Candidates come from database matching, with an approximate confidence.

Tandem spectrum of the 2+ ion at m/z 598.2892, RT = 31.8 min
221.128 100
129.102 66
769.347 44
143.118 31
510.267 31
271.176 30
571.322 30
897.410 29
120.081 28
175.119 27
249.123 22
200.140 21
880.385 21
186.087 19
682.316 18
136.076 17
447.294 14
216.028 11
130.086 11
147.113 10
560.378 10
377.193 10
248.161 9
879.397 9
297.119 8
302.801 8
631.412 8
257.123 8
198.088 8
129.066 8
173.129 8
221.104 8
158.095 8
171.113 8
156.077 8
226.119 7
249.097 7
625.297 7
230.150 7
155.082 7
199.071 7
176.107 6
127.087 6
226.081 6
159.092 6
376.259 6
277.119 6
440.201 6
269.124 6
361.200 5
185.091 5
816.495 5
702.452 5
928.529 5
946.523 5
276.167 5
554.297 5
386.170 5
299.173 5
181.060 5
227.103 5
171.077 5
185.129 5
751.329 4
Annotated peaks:
* 120.081 = imm. F
* 129.066 = b2
* 158.095 = a3
* 175.119 = y1
* 186.087 = b3
* 271.176 = a4
* 276.167 = y2
* 299.173 = b4
* 440.201 = y8-H2O++
* 510.267 = y4
* 625.297 = y5
* 682.316 = y6
* 769.347 = y7
* 879.397 = y8-H2O
* 880.385 = y8-NH3
* 897.410 = y8
Peptide candidates:
1. AGGIQSGDSFTR (prob. 99%)
Modifications: none; Calculated monoisotopic mass: 1194.5629 Da; Precursor error: +0.8 ppm; Explained intensity: 34%; Bond coverage: 9 of 11; Observed mass: 1194.564 Da
Apparently also in the isolation window: TFENAAIAKTK (2+), giving y1 147.113, y2 248.161, b2 249.123, y3 376.259, y4 447.294, y5 560.378, y6 631.412, y7 702.452, y8 816.495

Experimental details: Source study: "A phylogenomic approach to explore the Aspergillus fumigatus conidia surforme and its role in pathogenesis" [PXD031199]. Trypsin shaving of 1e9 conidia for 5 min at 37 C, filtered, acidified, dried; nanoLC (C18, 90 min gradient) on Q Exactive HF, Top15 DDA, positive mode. Sample details: material: conidial surface peptides (trypsin shaving); medium: potato dextrose agar. Enzymatic digestion was performed using trypsin. The measurements were made on Q Exactive HF.